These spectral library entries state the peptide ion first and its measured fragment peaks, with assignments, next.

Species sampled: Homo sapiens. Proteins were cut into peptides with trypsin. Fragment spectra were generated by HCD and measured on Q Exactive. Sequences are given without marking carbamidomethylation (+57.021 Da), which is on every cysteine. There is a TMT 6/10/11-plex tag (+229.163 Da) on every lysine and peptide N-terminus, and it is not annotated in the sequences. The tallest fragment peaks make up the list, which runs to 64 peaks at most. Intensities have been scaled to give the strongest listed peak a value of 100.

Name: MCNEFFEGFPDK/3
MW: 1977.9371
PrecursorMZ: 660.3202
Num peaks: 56
102.06 6 imm E
103.05 5
107.97 1
110.07 2
120.08 100 imm F
136.08 2
169.06 1 internal EG-H2O
173.15 1
175.12 2
176.16 1
177.10 2
185.09 2 internal PD-CO
187.07 1 internal EG
188.16 2
213.09 2 internal PD
230.17 20 cleaved tag
248.18 2
249.12 3 internal EF-CO
267.15 2 internal FF-CO
277.12 5 internal EF
294.68 13 y3++
295.14 1 internal FF
328.65 2
333.21 2 a1
334.14 3 internal FEG
343.25 2
358.23 2
359.21 1 y4-H2O++
361.21 5 b1
375.27 1
376.28 30 y1
382.67 3
430.23 1
456.34 1
491.30 14 y2
505.30 2
521.24 4 b2
561.31 1
562.32 10
569.42 1
587.35 1
588.36 30 y3
607.29 1 a3
633.39 4
635.28 7 b3
735.42 1 y4
736.33 6 a4
763.32 1
764.33 21 b4
792.44 3 y5
883.40 4 a5
911.39 13 b5
1030.47 1 a6
1058.46 2 b6
1187.51 1 b7
1244.53 2 b8
Match probability: 99%

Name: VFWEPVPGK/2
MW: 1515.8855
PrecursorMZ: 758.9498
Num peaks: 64
101.07 5
110.07 28
115.09 3
120.08 24 imm F
136.08 18
138.05 6
155.08 3 internal PG
159.09 11 imm W
169.10 2
169.13 5 internal PV-CO
173.15 6
175.12 7
175.16 4
176.16 5
183.15 3
186.15 4
188.16 7
197.13 3 internal PV
226.12 10
229.17 3
230.17 100 cleaved tag
248.18 22
299.06 3
301.24 25 a1
306.16 3 internal FW-CO
315.26 3
316.13 3 internal WE
329.24 37 b1
334.15 3 internal FW
337.19 2
339.20 4
374.22 2
375.23 3
376.28 31 y1
380.24 4
382.21 3
433.30 6 y2
448.31 5 a2
472.79 6
473.33 3
476.31 23 b2
490.32 4
495.29 2
504.33 4
505.77 2
529.35 3
530.35 79 y3
546.38 3
591.37 6
629.42 3 y4
632.39 2
634.39 7 a3
662.39 10 b3
672.36 3
702.39 3
704.45 5
726.47 17 y5
763.43 6 a4
791.43 15 b4
803.52 3
837.50 3 y6-H2O
888.48 4 b5
959.55 3 a6
987.55 4 b6
Match probability: 99%

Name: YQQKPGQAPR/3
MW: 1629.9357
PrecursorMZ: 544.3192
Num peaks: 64
101.07 9 imm Q
110.07 65
112.09 10 imm R-NH3
115.09 7
116.07 4
136.08 17 imm Y
140.08 8
155.08 4
155.13 4
158.09 7 y1-NH3
158.14 5
171.08 4
172.11 5 y3++
173.15 5
175.12 24 y1
175.16 4
176.16 6
186.15 5
188.16 9
212.14 6
230.17 100 cleaved tag
248.18 25
252.11 4
255.14 21 y2-NH3
272.17 10 y2
283.14 10 internal PGQ
317.20 6
326.18 5 y3-NH3
343.21 5 y3
354.18 6 internal PGQA
365.24 7 a1
376.28 9
388.28 4
392.22 5
393.23 12 b1
416.27 7
489.81 13
491.80 5 y7++
499.31 7
503.81 20 b4++
521.29 8 b2
528.29 4 y5
538.32 4 p-H2O+++
554.27 4
580.85 6 b6++
589.36 4
605.38 5
619.86 5 y9++
625.34 26 y6
630.88 10
644.87 16 b7++
649.35 7 b3
666.38 8
680.39 4 b8++
701.39 4
701.89 4
728.90 4
736.91 5
737.41 20
737.91 26
1316.69 7
1318.69 5
1320.71 5
1322.70 4
Match probability: 99%